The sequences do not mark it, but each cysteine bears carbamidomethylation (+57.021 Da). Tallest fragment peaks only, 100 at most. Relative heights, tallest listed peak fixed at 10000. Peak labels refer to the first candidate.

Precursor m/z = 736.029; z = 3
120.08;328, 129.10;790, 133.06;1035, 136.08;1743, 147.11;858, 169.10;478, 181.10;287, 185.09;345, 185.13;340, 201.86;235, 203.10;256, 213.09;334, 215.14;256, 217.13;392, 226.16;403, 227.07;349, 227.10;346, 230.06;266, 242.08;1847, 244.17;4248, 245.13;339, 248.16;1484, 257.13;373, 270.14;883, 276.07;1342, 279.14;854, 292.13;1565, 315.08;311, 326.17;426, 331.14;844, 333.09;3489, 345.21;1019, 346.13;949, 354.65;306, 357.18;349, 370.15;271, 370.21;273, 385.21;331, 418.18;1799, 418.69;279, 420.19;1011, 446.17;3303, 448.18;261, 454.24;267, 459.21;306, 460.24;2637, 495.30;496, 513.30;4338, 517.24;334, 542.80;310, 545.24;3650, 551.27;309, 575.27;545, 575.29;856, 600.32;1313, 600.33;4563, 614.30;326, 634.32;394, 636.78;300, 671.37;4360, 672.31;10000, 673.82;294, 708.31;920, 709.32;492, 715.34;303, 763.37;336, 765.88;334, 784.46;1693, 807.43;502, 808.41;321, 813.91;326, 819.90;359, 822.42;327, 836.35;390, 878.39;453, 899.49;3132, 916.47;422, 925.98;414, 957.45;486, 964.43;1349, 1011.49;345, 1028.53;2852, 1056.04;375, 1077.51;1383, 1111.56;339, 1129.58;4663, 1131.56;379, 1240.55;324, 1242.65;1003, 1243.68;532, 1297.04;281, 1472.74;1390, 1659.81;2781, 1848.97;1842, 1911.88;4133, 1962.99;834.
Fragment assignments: 147.11 is y1 +K; 244.17 is y2 +P; 345.21 is y3 +T; 513.30 is y5 +PA; 600.33 is y6 +S; 671.37 is y7 +A; 784.46 is y8 +L; 899.49 is y9 +D; 1028.53 is y10 +E; 1129.58 is y11 +T; 1242.65 is y12 +L; 276.07 is b2 +DC; 333.09 is b3 +G; 446.17 is b4 +L; 545.24 is b5 +V; 708.31 is b6 +Y; 964.43 is b8 +QQ; 1077.51 is b9 +L; 129.10 is y1-H2O; 226.16 is y2-H2O; 495.30 is y5-H2O; 1011.49 is y10-NH3; 1111.56 is y11-H2O; 822.42 is y15-H2O 2+; 315.08 is b3-H2O; 418.18 is a4; 169.10 is internal PA; 185.09 is internal SP; 185.13 is internal LA; 215.14 is internal LT; 257.13 is internal QQ; 270.14 is internal PAT; 292.13 is internal YQ; 331.14 is internal CGL; 346.13 is internal TED; 357.18 is internal SPAT; 420.19 is internal YQQ; 459.21 is internal LTED; 136.08 is Y immonium
Likeliest peptide: DCGLVYQQLTEDLASPATPK - 0.99
Modifications: only the fixed ones | Molecular formula: C95H152N24O34S | Theoretical neutral mass: 2205.0623 Da | Cleavages seen: 16 of 19 | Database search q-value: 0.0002 | Observed mass: 2205.065 Da | Order taken from the database: D1-C2, P16-A17

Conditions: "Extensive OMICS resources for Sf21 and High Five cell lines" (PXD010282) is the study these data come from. Organisms in this study: Spodoptera frugiperda and Trichoplusia ni. The sample: strain: High Five; material: cells; extract: tryptic peptides, high pH reversed-phase prefractionated; method: MaxQuant Andromeda peak list, HCD FTMS. The enzyme used for digestion was trypsin. Where isotope peaks gave a fragment's charge, it was converted to its singly charged m/z.